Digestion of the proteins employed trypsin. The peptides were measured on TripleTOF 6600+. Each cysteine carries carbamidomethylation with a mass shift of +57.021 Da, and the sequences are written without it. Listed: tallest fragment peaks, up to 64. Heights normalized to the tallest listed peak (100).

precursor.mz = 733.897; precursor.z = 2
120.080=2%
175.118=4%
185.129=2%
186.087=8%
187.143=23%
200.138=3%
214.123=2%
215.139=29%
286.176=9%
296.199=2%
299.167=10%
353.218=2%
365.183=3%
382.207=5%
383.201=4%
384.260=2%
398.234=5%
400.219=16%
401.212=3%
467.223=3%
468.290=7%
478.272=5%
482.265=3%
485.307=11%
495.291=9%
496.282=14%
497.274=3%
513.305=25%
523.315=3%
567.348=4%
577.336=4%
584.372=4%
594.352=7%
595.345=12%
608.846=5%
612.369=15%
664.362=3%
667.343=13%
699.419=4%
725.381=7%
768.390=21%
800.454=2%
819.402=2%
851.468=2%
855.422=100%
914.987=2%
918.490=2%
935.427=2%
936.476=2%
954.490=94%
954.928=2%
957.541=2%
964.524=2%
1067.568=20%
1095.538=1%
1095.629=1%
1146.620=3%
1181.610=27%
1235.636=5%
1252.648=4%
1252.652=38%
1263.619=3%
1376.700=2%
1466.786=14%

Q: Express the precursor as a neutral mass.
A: Neutral mass = 2 × (m/z − 1.00728) = 1465.779 Da.

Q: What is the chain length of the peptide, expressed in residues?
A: Residues: 13.

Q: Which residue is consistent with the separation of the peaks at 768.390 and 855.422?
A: For a gap of 87.032, the match is serine (S), with residue mass 87.032.

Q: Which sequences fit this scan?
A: TLANLVSTSLYER
Match probability: 99%
Lower-ranked matches: none close

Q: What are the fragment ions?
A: 855.422 (y7); 954.490 (y8); 1252.652 (y11); 215.139 (b2); 1181.610 (y10); 513.305 (b5); 187.143 (a2); 768.390 (y6); 1067.568 (y9); 400.219 (b4); 612.369 (b6); 1466.786 (p); 496.282 (b5-NH3); 667.343 (y5); 595.345 (b6-NH3); 485.307 (a5); 495.291 (b5-H2O); 286.176 (b3); 186.087 (internal-AN); 594.352 (b6-H2O); 725.381 (p-NH3^2+); 382.207 (b4-H2O); 1235.636 (y11-NH3); 175.118 (y1); 467.223 (y3); 1146.620 (b11-NH3); 936.476 (y8-H2O); 185.129 (internal-LA); 800.454 (b8)

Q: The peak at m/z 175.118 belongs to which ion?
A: Peak at m/z 175.118, assigned y1: the last residue (R), charge 1+.